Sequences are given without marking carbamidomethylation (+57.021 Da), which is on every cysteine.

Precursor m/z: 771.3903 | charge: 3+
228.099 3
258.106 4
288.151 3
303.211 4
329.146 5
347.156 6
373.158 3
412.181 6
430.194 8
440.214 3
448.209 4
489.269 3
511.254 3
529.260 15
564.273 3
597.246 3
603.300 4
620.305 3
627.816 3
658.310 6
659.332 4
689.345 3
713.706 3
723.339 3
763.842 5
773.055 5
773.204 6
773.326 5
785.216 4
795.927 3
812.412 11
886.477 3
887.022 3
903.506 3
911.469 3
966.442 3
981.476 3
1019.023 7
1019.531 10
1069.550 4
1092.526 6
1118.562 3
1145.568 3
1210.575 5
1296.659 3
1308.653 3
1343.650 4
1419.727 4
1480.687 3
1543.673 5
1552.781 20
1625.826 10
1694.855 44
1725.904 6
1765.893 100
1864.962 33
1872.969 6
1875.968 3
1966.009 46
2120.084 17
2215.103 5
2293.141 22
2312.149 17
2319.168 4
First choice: SSTATVAAAGQIHHVTENGGLYK (90%)
Formula: C99H158N30O34; Monoisotopic mass: 2311.1557 Da; Explained intensity: 63%; Cleavages seen: 9 of 22; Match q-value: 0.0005; Source protein: Serine palmitoyltransferase 2 (Sptlc2, P97363); Protein positions: 32-54; Precursor neutral mass: 2311.149 Da; Stretches of unproven order: G10-I12, H13-K23
Fragment annotation: [(258.106, "b3-H2O"), (329.146, "b4-H2O"), (347.156, "b4"), (430.194, "b5-H2O"), (529.260, "b6-H2O"), (627.816, "y11²⁺"), (689.345, "b8"), (812.412, "y15²⁺"), (1019.023, "y20²⁺"), (1019.531, "y20²⁺ iso1"), (1069.550, "y21²⁺"), (1552.781, "y14"), (1694.855, "y16"), (1765.893, "y17"), (1864.962, "y18"), (1966.009, "y19"), (2120.084, "y21-H2O"), (2312.149, "parent")]

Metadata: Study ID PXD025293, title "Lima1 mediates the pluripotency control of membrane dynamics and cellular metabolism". This sample is of Mus musculus origin. Recorded for this sample: treatment: proximity-dependent biotinylation of Lima1 interactors; extract: anti-biotin antibody enrichment of biotinylated peptides. Proteins were proteolysed with trypsin. The instrument was timsTOF Pro. These are deconvoluted peaks, so an ion of higher charge, the precursor included, can appear at its 1+ m/z.